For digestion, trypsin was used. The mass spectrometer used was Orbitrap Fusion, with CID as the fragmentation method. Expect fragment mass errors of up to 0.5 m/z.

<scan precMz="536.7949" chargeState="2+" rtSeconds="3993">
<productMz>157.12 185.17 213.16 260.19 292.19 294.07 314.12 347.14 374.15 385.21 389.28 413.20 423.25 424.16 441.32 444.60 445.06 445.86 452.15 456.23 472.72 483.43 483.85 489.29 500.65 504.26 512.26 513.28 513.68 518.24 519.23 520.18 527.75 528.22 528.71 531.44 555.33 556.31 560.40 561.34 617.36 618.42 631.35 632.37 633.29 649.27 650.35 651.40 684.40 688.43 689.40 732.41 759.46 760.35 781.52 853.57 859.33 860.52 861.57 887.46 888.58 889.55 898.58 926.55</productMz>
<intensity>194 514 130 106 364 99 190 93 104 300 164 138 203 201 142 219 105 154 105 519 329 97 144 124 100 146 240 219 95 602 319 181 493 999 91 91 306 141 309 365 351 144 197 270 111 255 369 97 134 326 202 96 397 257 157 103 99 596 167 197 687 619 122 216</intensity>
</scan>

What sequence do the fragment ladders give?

The uncharged mass of the precursor at m/z 536.7949 (2+) is 1071.575 Da.

For the y series, read from the C-terminus and start from water plus a proton (19.018):
y2 260.19: +241.17 = a gap that may be K/Q + L/I (this step gives no order)
y3 389.28: +129.09 = E
y4 518.24: +128.96 = E
y5 617.36: +99.12 = V
y6 688.43: +71.07 = A
y7 759.46: +71.03 = A
y8 888.58: +129.12 = E
End of the y ladder to MH+: 184.00 = a gap that may be A + L/I, or P + S (this step gives no order)

Reading from the N-terminal end, the b series starts at a proton (1.007):
b2 185.17: +184.16 = a gap that may be A + L/I, or P + S (this step gives no order)
b3 314.12: +128.95 = E
b4 385.21: +71.09 = A
b5 456.23: +71.02 = A
b6 555.33: +99.10 = V
b7 684.40: +129.07 = E
b9 926.55: +242.15 = a gap that may be E + L/I, or K/Q + N (this step gives no order)
How far from the last b ion to MH+ minus water? 128.02 = K/Q

Given the precursor mass, the b ion at 926.55 and the y ion at 260.19 break bonds that are 113.15 apart: L/I

From these steps alone: <184.16>EAAVEEL(K/Q). L = Leu or Ile.

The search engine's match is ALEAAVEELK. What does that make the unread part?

AL accounts for the 184.16 gap (calc. 184.121).
Whole peptide: calculated 1071.581 Da, measured 1071.575.

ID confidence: 99%
Ions assigned:
ion	m/z
y2	260.19
y3	389.28
y4	518.24
y5	617.36
y6	688.43
y7	759.46
y8	888.58
b2	185.17
b3	314.12
b4	385.21
b5	456.23
b6	555.33
b7	684.40
b9	926.55
a2	157.12
precursor-H2O^2	527.75
b6 isotope	556.31
y5 isotope	618.42